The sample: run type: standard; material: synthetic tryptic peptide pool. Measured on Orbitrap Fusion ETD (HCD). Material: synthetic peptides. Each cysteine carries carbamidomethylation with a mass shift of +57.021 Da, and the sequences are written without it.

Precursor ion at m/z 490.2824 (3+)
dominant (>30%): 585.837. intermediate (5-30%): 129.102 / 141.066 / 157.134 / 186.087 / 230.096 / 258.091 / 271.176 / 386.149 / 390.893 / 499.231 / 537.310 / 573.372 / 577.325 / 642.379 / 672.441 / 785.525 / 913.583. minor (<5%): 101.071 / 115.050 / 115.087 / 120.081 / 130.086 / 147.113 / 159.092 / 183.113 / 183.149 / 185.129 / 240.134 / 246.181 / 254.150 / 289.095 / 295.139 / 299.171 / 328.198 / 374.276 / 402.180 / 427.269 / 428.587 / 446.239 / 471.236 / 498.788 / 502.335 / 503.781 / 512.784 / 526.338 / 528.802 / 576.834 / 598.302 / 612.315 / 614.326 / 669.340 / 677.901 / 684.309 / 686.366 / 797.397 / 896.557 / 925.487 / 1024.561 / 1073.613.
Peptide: GGALPCQLVAQKVK
Probability correct: 99%
Modifications: only the fixed ones
Calculated monoisotopic mass: 1467.8232 Da
Precursor mass error: +1.5 ppm
Matched intensity: 86%
Neutral mass: 1467.825 Da
Stretches of unproven order: none
Fragment annotation: 585.837 = y(10)++, 186.087 = b(3), 573.372 = y(5), 271.176 = a(4), 258.091 = internal PC, 642.379 = y(11)++, 672.441 = y(6), 537.310 = y(9)++, 386.149 = internal PCQ, 913.583 = y(8), 785.525 = y(7), 129.102 = y(1)-H2O, 499.231 = internal LPCQ, 577.325 = y(10)-NH3++, 230.096 = internal PC-CO, 157.134 = internal AL-CO, 598.302 = internal PCQLV, 147.113 = y(1), 299.171 = b(4), 1073.613 = y(9), 246.181 = y(2), 115.050 = b(2), 374.276 = y(3), 502.335 = y(4), 797.397 = b(8), 896.557 = y(8)-NH3, 669.340 = internal PCQLVA, 427.269 = internal VAQK, 428.587 = y(11)+++, 289.095 = internal CQ, 130.086 = y(1)-NH3, 185.129 = internal AL, 677.901 = y(12)++, 528.802 = y(9)-NH3++, 402.180 = internal CQL, 101.071 = immonium Q, 684.309 = b(7), 328.198 = internal AQK